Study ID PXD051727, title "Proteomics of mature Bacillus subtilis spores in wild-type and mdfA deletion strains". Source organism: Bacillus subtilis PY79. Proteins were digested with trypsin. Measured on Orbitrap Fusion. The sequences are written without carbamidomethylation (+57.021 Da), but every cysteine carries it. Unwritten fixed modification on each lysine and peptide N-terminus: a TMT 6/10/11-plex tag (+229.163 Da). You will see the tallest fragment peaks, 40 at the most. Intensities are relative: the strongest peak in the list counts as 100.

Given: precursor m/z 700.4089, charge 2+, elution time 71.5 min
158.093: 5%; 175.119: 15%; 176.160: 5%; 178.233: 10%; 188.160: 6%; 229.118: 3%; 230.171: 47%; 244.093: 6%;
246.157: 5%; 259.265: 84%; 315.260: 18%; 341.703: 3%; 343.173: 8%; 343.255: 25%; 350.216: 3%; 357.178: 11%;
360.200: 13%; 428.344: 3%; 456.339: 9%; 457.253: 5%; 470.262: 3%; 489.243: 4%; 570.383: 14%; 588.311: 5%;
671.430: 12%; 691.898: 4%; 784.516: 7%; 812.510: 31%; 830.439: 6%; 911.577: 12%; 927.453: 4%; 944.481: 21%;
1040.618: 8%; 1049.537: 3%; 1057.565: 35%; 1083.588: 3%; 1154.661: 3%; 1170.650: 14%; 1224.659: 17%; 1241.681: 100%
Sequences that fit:
1. LLNEIVENAR, 99%
Elemental formula: C58[13C]4H107N16[15N]O19
Calculated mass: 1398.8034 Da
Error: -0.1 ppm
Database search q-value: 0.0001
Neutral mass: 1398.803 Da
Peak labels: 230.171 intact tag | 1057.565 y9+ | 812.510 b5+ | 343.255 b1+ | 944.481 y8+ | 315.260 a1+ | 175.119 y1+ | 570.383 b3+ | 360.200 y3+ | 911.577 b6+ | 357.178 int LNE | 456.339 b2+ | 1040.618 b7+ | 343.173 y3-NH3+ | 784.516 a5+ | 830.439 y7+ | 244.093 int NE | 158.093 y1-NH3+ | 588.311 y5+ | 246.157 y2+ | 691.898 parent-NH3++ | 489.243 y4+ | 927.453 y8-NH3+ | 470.262 int LNEI | 1154.661 b8+ | 428.344 a2+ | 229.118 int VE